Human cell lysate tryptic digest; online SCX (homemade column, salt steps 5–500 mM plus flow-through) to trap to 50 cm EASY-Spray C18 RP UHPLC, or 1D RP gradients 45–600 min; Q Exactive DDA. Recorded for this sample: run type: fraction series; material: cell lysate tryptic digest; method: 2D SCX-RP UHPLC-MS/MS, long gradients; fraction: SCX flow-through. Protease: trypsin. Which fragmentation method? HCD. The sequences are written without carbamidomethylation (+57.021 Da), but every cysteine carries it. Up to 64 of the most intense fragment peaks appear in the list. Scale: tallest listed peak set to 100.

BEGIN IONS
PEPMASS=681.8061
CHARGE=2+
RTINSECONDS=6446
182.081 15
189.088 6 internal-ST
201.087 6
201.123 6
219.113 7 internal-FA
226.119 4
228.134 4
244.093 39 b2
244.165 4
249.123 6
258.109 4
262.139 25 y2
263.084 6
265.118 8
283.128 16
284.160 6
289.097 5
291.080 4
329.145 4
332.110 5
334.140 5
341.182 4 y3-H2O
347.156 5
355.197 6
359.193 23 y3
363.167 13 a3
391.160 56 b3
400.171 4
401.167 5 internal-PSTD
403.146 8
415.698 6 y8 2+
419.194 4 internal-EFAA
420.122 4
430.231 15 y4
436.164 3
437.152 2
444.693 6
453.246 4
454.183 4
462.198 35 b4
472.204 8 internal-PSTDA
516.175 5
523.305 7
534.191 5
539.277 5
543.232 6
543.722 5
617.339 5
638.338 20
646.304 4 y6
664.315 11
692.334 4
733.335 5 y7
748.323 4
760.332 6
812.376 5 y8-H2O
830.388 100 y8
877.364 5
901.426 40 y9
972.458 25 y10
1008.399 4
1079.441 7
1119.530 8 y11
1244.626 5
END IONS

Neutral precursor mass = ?
That works out to 1361.598 Da: (m/z − 1.00728) × 2.

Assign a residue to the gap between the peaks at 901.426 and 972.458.
Spacing 71.032 -> alanine (A), residue mass 71.037.

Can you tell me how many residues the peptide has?
It contains 13 residues.

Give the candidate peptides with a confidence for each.
[Carbamyl]-AEFAAPSTDAPDK (90%)

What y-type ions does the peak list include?
y2, y3, y4, y6, y7, y8, y9, y10 and y11.

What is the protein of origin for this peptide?
Exosome complex component RRP43 (EXOSC8, Q96B26), residues 64 to 76.